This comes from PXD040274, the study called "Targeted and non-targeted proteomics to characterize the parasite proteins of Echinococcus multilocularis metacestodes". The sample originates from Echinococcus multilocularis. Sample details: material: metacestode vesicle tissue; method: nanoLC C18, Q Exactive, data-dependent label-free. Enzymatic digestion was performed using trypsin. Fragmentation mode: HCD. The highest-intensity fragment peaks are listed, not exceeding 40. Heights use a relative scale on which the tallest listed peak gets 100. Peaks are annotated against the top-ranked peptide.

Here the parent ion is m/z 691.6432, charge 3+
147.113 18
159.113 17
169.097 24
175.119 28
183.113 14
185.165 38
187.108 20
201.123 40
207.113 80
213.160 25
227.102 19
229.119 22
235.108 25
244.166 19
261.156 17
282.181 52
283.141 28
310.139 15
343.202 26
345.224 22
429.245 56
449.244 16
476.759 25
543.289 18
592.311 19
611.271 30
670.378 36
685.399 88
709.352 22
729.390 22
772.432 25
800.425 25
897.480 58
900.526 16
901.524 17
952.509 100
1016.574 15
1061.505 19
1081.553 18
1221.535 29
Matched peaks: y1 (175.119), a2 (207.113), b2 (235.108), y6++ (343.202), y3 (345.224), y10++ (611.271), y6 (685.399), y7 (800.425), y9 (1061.505), y10 (1221.535)
Putative peptide: AYENNFIC[+57.0215]C[+57.0215]TDPKDVAR
How sure: probable
Mods: carbamidomethylation on C8 and carbamidomethylation on C9; Elemental formula: C87H133N25O30S2; Monoisotopic mass: 2071.9092 Da; Mass error: -0.7 ppm; Explained intensity: 31%; Cleavages seen: 7 of 16; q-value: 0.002; Precursor neutral mass: 2071.908 Da